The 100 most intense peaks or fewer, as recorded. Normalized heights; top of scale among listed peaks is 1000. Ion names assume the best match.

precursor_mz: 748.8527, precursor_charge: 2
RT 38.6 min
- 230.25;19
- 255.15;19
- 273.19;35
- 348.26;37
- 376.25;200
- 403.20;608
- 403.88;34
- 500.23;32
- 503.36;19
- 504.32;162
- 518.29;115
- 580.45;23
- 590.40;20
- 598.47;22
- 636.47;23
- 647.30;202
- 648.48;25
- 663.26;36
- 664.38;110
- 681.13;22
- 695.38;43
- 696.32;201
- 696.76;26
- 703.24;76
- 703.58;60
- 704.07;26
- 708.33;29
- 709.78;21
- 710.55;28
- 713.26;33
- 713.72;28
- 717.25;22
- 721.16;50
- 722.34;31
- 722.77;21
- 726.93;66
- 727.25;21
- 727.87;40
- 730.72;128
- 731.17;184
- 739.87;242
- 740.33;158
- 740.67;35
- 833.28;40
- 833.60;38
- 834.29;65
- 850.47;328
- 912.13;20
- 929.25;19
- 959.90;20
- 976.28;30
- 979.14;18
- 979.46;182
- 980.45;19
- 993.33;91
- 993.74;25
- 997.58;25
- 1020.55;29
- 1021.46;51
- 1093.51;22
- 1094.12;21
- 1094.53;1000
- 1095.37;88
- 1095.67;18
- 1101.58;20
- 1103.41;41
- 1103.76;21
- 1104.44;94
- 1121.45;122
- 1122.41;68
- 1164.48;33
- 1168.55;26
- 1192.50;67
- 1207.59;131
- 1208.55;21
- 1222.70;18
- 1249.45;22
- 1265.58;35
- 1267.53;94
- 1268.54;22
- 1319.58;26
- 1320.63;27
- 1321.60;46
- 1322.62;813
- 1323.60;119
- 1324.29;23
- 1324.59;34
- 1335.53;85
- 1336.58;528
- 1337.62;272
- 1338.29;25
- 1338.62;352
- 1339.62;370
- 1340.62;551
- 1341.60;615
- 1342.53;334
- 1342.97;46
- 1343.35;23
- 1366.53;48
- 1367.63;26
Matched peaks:
mz,ion
403.20,y3
518.29,y4
993.33,y8
1121.45,y9
376.25,b1
504.32,b2
664.38,b3
850.47,b5
979.46,b6
1094.53,b7
1207.59,b8
1322.62,b9
273.19,y2-NH3
500.23,y4-H2O
1103.41,y9-H2O
1104.44,y9-NH3
348.26,a1
647.30,y5 or b3-NH3
739.87,precursor-H2O++
980.45,b6 M+1
1095.37,b7 M+1
1122.41,y9 M+1
1208.55,b8 M+1
1323.60,b9 M+1
Interpretation: [TMTpro]-AQC[Carbamidomethyl]GEEDIDR - high, 99%
Backbone bonds with an ion: 8 of 9 | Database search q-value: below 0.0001 | From protein: Coagulation factor 5/8 type-like (KY5_6053c, A0A291QH89) | Position in protein: 262-271 | Protein's organism: Streptomyces formicae | Order taken from the database: G4-E5

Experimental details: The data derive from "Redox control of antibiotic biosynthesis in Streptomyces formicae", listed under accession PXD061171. The sample derives from Streptomyces formicae. Recorded for this sample: material: whole-cell biomass; medium: SFM agar; time: 5 days growth. The digesting enzyme was trypsin. Note that the data were acquired on Orbitrap Eclipse with CID fragmentation. Fragment m/z values are accurate only to about 0.5.